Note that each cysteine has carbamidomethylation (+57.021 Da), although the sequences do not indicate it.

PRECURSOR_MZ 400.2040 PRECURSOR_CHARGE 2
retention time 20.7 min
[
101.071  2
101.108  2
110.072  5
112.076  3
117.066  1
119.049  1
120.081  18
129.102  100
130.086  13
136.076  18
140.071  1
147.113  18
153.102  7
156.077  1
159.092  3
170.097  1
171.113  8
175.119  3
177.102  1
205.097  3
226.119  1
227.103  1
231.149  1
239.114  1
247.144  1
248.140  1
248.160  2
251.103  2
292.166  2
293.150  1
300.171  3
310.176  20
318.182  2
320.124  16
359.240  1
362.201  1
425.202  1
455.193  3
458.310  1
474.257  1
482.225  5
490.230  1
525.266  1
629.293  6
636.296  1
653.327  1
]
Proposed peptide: AVGFDYK - 80%; else AVFGDYK - 10%
Measured neutral mass: 798.393 Da
Interpreted peaks, taking the likeliest candidate: 147.113: y1; 310.176: y2; 425.202: y3; 629.293: y5; 171.113: b2; 490.230: b5; 129.102: y1-H2O; 130.086: y1-NH3; 292.166: y2-H2O; 293.150: y2-NH3; 153.102: b2-H2O; 320.124: GFD internal; 101.108: imm K; 120.081: imm F; 136.076: imm Y

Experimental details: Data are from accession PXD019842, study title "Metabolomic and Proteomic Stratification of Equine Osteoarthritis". Organism of origin: Equus caballus. Conditions of this sample: material: synovial fluid; extract: ProteoMiner depleted. Digestion of the proteins employed trypsin. The instrument in this experiment was Q Exactive.